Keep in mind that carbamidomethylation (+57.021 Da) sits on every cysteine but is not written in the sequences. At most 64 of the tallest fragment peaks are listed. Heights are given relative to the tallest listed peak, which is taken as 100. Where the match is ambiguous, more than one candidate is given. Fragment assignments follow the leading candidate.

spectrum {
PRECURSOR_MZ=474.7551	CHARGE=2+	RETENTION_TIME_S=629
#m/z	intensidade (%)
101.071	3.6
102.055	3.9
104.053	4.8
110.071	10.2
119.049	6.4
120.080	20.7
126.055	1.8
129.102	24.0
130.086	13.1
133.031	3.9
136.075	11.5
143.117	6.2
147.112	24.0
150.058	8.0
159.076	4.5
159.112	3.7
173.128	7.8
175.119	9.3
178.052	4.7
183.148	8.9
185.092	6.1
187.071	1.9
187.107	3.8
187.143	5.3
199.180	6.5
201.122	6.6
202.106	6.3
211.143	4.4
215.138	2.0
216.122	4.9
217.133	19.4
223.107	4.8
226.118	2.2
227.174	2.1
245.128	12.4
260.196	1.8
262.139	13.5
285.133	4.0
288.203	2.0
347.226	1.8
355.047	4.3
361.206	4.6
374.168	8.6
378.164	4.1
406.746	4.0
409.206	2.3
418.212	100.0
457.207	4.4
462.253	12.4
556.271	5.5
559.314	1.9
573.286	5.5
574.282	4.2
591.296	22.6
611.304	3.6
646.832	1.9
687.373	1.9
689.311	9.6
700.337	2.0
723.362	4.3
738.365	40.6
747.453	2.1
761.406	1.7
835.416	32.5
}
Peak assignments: y1 (147.112), y2 (262.139), y3 (361.206), y4 (462.253), y5 (591.296), y6 (738.365), y7 (835.416), y7 2+ (418.212), b2 (211.143), b6 (687.373), y1-H2O (129.102), y1-NH3 (130.086), y5-H2O (573.286), y7-H2O 2+ (409.206), a2 (183.148), int TV-CO (173.128), int TV (201.122), int PF-CO (217.133), int PF (245.128), int PFE (374.168), int FET (378.164), int PFETV (574.282), int PFETVD (689.311), imm. E (102.055), imm. F (120.080)
Peptide call: IPFETVDK (confidence 99%)
Mods: none | Calculated mass: 947.4964 Da | Precursor mass error: -0.8 ppm | Share of listed intensity explained: 71% | Bond coverage: 7 of 7 | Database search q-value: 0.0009

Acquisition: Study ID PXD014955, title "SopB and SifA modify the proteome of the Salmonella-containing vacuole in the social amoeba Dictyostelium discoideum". The study covers Dictyostelium discoideum and Salmonella enterica subsp. enterica serovar Typhimurium str. 14028S. Conditions of this sample: fraction: gel slice 2. Proteolytic enzyme: trypsin. Fragmentation by HCD; spectra measured on Q Exactive.